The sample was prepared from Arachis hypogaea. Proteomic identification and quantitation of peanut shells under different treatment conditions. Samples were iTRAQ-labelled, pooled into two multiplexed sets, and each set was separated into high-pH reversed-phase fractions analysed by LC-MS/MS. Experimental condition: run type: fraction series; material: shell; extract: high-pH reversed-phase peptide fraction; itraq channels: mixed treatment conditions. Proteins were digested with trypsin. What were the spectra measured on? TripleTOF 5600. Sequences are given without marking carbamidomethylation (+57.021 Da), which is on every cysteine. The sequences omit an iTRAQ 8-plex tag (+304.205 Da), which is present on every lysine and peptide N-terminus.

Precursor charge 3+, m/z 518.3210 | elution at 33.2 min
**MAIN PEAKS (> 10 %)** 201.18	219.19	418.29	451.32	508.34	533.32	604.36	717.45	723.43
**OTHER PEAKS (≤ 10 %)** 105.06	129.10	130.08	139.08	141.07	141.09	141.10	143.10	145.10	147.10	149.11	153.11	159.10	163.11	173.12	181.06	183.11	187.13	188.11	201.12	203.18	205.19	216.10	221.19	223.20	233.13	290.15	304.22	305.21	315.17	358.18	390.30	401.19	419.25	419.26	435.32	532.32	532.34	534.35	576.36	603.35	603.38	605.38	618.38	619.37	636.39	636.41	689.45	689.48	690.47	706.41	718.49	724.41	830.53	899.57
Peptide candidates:
1) LDALLSQGK: near certain, 99%
PTMs: only the fixed ones | Molecular formula: C55[13C]14H121N17[15N]2O20 | Calculated mass: 1551.9446 Da | Explained intensity: 69% | Backbone bonds with an ion: 8 of 8 | Precursor neutral mass: 1551.941 Da | Residues the ladder does not order: none
Labelled peaks: 305.21: cleaved tag, 390.30: a1, 418.29: b1, 451.32: y1, 508.34: y2, 533.32: b2, 576.36: a3, 604.36: b3, 619.37: y3-NH3, 636.39: y3, 689.45: a4, 706.41: y4-NH3, 717.45: b4, 723.43: y4, 830.53: b5